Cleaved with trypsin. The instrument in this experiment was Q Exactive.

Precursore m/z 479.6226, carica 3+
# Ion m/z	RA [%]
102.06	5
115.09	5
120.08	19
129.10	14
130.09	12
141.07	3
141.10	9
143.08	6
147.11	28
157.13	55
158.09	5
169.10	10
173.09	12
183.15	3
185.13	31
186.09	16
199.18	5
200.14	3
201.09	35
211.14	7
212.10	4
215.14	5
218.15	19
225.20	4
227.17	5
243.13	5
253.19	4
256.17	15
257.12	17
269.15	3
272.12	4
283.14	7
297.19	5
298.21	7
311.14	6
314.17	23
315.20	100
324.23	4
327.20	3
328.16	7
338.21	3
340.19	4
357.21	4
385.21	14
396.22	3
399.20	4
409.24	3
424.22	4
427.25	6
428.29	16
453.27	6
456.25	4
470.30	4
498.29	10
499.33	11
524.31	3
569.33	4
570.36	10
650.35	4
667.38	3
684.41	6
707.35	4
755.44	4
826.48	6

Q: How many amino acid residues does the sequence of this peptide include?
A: Peptide length = 15 residues.

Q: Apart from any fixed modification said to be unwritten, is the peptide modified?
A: No, there is none to report.

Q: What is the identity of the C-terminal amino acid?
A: Lysine, symbol K.

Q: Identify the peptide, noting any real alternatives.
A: ALAELLAANAALPAK
Reliability: firm, 99%

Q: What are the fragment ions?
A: 102.06 [Imm-E], 115.09 [AA-CO internal], 129.10 [y1-H2O], 130.09 [y1-NH3], 141.10 [PA-CO internal], 143.08 [AA internal], 147.11 [y1], 157.13 [a2], 158.09 [AN-CO internal], 169.10 [PA internal], 173.09 [AE-CO internal], 183.15 [LP-CO internal], 185.13 [b2], 186.09 [AN internal], 199.18 [LL-CO internal], 200.14 [y2-H2O], 201.09 [AE internal], 211.14 [LP internal], 215.14 [EL-CO internal], 218.15 [y2], 227.17 [LL internal], 243.13 [EL internal], 256.17 [b3], 257.12 [AAN internal], 297.19 [y3-H2O], 298.21 [LLA internal], 314.17 [LAE internal], 315.20 [y3], 328.16 [AANA internal], 357.21 [a4], 385.21 [b4], 427.25 [LAEL internal], 428.29 [y4], 470.30 [a5], 498.29 [b5], 499.33 [y5], 570.36 [y6], 667.38 [y7-NH3], 684.41 [y7], 755.44 [y8], 826.48 [y9]

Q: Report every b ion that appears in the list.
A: b2, b3, b4 and b5.

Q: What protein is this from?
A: PPM-type phosphatase domain-containing protein (HMPREF9195_01936, A0AA87TEH6, Treponema medium), residues 505 to 519.

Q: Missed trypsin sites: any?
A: There are none.